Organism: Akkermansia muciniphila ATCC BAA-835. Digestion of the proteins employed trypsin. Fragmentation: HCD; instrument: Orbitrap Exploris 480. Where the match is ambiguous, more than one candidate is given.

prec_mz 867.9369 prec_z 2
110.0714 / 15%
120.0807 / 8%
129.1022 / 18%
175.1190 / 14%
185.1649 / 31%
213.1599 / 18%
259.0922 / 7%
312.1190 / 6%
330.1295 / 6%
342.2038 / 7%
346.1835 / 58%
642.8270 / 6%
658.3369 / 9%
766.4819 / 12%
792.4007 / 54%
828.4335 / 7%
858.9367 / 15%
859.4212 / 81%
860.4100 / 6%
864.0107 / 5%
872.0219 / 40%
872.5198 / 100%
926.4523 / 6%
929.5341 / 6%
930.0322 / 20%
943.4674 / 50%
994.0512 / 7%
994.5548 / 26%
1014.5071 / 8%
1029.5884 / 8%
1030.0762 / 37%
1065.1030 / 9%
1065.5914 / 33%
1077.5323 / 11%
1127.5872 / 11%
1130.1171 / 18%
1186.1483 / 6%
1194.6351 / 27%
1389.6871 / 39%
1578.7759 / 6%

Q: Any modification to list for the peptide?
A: No, none.

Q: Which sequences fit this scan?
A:
1. RMLQEAVDALFDNGR - near certain

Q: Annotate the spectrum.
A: imm F 120.0807, y1 175.1190, y3 346.1835, b5 658.3369, y7 792.4007, b7 828.4335, p-H2O 2+ 858.9367, p-NH3 2+ 859.4212, b8 943.4674, b9 1014.5071, y10 1077.5323, b10 1127.5872, b12 1389.6871